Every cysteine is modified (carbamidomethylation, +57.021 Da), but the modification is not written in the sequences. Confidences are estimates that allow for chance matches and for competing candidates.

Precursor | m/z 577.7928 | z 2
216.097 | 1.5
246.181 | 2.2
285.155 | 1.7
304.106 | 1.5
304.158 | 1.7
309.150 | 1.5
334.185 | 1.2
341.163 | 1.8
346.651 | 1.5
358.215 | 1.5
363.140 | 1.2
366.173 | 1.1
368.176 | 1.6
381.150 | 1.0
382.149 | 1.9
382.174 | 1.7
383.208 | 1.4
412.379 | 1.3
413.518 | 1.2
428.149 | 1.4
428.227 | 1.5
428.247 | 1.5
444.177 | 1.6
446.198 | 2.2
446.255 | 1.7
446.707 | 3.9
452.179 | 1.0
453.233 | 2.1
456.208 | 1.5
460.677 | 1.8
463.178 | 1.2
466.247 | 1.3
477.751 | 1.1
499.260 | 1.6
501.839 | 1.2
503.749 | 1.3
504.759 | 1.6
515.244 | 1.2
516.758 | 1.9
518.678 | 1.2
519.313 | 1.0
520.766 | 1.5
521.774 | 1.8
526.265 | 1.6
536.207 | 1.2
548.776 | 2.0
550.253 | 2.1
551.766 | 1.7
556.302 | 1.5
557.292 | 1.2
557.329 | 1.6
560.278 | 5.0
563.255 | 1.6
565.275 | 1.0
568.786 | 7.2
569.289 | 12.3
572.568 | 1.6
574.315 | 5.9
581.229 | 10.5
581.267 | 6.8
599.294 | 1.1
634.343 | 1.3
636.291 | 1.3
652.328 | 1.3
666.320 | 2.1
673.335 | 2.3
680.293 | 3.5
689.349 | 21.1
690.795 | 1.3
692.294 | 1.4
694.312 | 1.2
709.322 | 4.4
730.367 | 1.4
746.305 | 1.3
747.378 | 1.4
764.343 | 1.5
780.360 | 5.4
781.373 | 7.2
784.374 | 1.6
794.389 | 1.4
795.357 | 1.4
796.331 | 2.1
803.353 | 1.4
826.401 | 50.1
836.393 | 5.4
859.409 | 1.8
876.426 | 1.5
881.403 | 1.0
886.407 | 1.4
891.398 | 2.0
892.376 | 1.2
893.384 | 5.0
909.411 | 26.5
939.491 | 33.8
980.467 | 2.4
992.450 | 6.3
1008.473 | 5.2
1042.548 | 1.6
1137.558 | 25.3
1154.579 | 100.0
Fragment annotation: 216.10: b2 | 246.18: y2 | 346.65: b6-NH3²⁺ | 366.17: int(IHD) | 381.15: int(HDQ) | 382.17: b7-NH3²⁺ | 428.25: y4-H2O | 446.20: b8-H2O²⁺ | 446.26: y4 | 466.25: b4 | 520.77: y9²⁺ | 556.30: y5-H2O | 557.29: y5-NH3 | 563.26: b5-H2O | 568.79: parent-H2O²⁺ | 569.29: parent-NH3²⁺ | 574.32: y5 | 581.27: b5 | 689.35: y6 | 692.29: b6-NH3 | 709.32: b6 | 780.36: b7 | 826.40: y7 | 881.40: a8 | 891.40: b8-H2O | 892.38: b8-NH3 | 909.41: b8 | 939.49: y8 | 1008.47: b9 | 1154.58: parent
Peptide candidates:
* NTIHDQAEVK, 0.99
Modifications: none; Chemical formula: C48H79N15O18; Theoretical neutral mass: 1153.5728 Da; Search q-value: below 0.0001; From protein: Uncharacterized protein (CCNA_00425, A0A0H3C3P6); Location: 45-54; Taxon: Caulobacter vibrioides; Stretches of unproven order: none

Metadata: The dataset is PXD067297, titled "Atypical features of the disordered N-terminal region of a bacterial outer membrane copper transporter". The sample analysed here came from Caulobacter vibrioides NA1000. Sample conditions: strain: NA1000; medium: PYE. Digestion was done with trypsin. Instrument used: timsTOF Pro.